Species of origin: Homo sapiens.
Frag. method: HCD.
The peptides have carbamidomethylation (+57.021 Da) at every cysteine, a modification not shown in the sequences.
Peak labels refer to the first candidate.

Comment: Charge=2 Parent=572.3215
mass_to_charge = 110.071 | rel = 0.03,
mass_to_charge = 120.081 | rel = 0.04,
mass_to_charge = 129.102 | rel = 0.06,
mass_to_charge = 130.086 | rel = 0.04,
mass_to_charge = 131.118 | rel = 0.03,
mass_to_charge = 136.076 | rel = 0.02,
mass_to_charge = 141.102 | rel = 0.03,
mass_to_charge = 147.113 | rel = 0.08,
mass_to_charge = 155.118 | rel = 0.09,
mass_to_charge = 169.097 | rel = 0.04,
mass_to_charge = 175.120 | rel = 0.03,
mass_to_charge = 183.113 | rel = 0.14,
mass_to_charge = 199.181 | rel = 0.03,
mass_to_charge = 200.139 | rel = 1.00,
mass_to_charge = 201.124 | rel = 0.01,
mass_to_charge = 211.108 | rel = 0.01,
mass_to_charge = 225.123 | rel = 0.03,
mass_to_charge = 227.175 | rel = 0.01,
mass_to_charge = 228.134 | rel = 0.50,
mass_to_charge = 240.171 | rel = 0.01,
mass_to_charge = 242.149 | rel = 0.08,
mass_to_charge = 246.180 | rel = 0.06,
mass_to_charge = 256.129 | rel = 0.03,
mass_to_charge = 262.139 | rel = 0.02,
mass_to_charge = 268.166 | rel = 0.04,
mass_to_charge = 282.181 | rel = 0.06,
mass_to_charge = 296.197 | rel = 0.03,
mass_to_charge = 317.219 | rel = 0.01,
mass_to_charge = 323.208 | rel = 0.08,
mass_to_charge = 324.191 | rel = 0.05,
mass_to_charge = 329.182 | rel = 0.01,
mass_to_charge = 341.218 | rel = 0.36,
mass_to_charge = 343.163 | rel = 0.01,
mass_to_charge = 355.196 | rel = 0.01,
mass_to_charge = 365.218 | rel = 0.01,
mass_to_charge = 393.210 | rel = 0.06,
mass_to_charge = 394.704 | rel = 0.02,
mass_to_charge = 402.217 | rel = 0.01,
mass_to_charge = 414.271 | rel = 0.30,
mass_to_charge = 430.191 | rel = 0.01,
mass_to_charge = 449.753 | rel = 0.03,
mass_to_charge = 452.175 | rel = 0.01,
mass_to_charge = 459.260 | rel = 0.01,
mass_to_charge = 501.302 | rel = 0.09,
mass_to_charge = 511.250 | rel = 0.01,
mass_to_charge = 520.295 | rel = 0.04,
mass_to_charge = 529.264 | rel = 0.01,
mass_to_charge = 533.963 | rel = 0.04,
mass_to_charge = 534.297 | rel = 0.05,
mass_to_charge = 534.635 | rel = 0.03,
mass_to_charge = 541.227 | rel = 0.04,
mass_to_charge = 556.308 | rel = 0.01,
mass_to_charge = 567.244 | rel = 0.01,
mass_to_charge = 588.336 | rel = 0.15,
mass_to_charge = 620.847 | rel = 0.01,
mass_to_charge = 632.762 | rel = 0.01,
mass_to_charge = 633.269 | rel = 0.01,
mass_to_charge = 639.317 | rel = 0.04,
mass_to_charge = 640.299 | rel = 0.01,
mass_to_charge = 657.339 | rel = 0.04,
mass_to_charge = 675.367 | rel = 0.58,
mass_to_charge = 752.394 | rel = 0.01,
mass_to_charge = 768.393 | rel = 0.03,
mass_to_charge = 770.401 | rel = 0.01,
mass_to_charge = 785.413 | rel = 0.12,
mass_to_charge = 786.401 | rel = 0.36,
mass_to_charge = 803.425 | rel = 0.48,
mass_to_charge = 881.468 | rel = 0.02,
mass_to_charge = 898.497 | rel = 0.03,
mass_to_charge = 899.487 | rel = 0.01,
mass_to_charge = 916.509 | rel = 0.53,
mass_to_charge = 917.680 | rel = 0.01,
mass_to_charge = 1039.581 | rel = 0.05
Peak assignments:
a2+: 200.139
y7+: 675.367
y9+: 916.509
b2+: 228.134
y8+: 803.425
b3+: 341.218
y8-NH3+: 786.401
y4+: 414.271
y6+: 588.336
y8-H2O+: 785.413
y5+: 501.302
y5-H2O++: 242.149
b3-H2O+: 323.208
y1+: 147.113
y1-H2O+: 129.102
y8-H2O++: 393.210
y2+: 246.180
b3-NH3+: 324.191
y1-NH3+: 130.086
PAV internal: 268.166
PA internal: 169.097
PA-CO internal: 141.102
LL-CO internal: 199.181
y9-H2O++: 449.753
SPA internal: 256.129
y9-H2O+: 898.497
y8++: 402.217
b5+: 556.308
y3+: 317.219
b2-NH3+: 211.108
y7-H2O++: 329.182
y9-NH3+: 899.487
LL internal: 227.175
SSPA internal: 343.163
SPAV internal: 355.196
Likeliest peptide: NLLQSSSPAVK
Probability: 0.99
Competing matches: none close
Chemical formula: C49H86N14O17
Calculated mass: 1142.6295 Da
Mass error: -1.0 ppm
Bond coverage: 9 of 10
Source protein: Coatomer subunit beta (COPB1, P53618)
Precursor neutral mass: 1142.628 Da
Order not fixed by the main ion series: N1-L2